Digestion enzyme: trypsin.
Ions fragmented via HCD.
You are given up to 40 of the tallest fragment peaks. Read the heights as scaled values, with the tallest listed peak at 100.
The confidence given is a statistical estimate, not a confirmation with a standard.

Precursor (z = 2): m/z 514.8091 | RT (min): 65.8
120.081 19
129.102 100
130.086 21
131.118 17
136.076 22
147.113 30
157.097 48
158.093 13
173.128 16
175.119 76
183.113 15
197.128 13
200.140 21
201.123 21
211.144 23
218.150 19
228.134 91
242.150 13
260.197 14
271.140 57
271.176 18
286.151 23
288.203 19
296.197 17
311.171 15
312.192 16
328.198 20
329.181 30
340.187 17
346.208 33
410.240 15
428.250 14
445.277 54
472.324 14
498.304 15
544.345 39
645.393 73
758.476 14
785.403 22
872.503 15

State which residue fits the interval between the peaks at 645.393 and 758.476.
Subtraction gives 113.083, which matches the residue mass of leucine or isoleucine (L/I) (113.084).

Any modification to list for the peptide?
Yes, the following: carbamylation on the N-terminus.

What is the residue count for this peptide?
Number of residues: 9.

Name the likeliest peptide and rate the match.
[+43.0058]-LNITVVQAK (99%)

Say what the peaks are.
129.102 is a1, 228.134 is int(NI), 645.393 is y6, 271.140 is b2, 445.277 is y4, 157.097 is b1, 544.345 is y5, 346.208 is y3, 329.181 is y3-NH3, 147.113 is y1, 201.123 is y2-NH3, 200.140 is y2-H2O, 130.086 is y1-NH3, 328.198 is y3-H2O, 218.150 is y2, 758.476 is y7, 428.250 is y4-NH3

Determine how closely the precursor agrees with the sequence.
With a calculated m/z of 514.8086, the error comes to +1.0 ppm.

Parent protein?
Toll-interacting protein (TOLLIP, Q9H0E2), residues 55 to 63.

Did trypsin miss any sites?
No, none.

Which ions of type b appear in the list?
b1 and b2.